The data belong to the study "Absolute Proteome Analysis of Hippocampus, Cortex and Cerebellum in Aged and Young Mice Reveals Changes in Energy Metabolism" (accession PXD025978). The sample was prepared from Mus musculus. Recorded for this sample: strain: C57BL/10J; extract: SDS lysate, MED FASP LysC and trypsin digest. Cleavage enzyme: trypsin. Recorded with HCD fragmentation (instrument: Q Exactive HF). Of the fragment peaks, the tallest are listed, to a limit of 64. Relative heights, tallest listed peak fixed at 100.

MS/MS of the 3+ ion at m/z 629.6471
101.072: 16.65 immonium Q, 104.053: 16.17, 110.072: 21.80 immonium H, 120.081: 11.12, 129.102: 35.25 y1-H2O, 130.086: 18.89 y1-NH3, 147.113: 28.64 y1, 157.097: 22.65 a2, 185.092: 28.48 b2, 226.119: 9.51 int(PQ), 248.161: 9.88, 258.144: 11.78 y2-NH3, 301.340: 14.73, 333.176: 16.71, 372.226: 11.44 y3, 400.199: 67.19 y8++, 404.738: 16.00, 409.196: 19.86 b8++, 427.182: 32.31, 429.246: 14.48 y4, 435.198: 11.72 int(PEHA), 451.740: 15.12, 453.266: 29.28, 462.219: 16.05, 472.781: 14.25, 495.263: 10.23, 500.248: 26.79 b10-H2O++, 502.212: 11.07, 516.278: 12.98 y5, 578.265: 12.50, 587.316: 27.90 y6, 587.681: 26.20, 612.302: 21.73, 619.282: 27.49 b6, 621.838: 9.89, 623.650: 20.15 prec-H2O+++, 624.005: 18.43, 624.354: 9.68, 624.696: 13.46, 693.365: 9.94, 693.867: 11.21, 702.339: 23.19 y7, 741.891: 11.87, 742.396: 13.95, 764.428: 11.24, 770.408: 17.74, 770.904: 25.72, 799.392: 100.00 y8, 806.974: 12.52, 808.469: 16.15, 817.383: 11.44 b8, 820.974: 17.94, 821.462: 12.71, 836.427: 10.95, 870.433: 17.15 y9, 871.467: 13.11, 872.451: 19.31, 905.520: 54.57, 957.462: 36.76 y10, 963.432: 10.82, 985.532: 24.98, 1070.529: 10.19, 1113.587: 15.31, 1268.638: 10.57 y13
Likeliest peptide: PSPEHAPTISAPDASGPQK, near certain, 99%
Monoisotopic mass: 1885.9170 Da; Explained intensity: 50%; Protein's organism: Mus musculus; Precursor neutral mass: 1885.919 Da